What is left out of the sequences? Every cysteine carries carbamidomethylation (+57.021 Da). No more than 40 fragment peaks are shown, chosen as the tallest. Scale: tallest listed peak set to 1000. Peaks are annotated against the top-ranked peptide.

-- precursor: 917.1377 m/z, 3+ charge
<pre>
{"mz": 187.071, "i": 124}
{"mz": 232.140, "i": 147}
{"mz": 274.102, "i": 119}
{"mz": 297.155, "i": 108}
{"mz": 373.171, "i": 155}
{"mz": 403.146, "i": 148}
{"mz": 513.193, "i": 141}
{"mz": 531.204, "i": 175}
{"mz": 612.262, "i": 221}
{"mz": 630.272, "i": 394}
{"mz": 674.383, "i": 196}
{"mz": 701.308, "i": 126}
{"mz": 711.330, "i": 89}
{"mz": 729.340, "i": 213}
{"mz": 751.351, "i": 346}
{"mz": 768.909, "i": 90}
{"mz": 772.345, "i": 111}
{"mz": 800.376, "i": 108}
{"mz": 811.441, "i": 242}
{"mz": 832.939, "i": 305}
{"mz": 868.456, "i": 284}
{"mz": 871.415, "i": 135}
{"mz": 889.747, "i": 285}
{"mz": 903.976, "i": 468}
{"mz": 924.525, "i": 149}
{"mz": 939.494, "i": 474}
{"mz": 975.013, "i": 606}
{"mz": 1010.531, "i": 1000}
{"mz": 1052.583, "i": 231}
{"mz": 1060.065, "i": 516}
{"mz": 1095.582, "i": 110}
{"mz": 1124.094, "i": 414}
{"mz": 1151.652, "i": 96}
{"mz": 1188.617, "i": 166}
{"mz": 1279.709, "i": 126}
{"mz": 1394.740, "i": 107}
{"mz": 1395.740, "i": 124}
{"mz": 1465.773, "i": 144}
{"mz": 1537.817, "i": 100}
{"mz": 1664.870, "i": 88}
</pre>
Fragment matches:
  232.140 y2 +GR
  674.383 y6
  811.441 y7 +H
  924.525 y8 +L
  1052.583 y9 +Q
  1151.652 y10 +V
  1279.709 y11 +Q
  1394.740 y12 +D
  1465.773 y13 +A
  768.909 y14(2+) +A
  1664.870 y16 +GA
  832.939 y16(2+)
  868.456 y17(2+) +A
  903.976 y18(2+) +A
  939.494 y19(2+) +A
  975.013 y20(2+) +A
  1010.531 y21(2+) +A
  1060.065 y22(2+) +V
  1095.582 y23(2+) +A
  1124.094 y24(2+) +G
  1188.617 y25(2+) +E
  373.171 b4
  630.272 b7 +EGA
  729.340 b8 +V
  800.376 b9 +A
  871.415 b10 +A
  612.262 b7-H2O
  711.330 b8-H2O
  187.071 int(GE)
  274.102 int(SGE)
  403.146 int(SGEE)
  1395.740 y12 isotope
Best hit: VSGEEGAVAAAAAGAAADQVQLHSELLGR via the M+1 peak
Match confidence: 90%
Runners-up: none
Mods: none
Chemical formula: C115H190N36O42
Monoisotopic mass: 2747.3838 Da
Bond coverage: 20 of 28
Protein: Homeobox protein SIX4 (SIX4, Q9UIU6)
Taxon: Homo sapiens
Residues the ladder does not order: V1-E4, G14-A15, S24-L27, G28-R29

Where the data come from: Sample origin: Homo sapiens. The digest was prepared with trypsin. Fragmentation | HCD.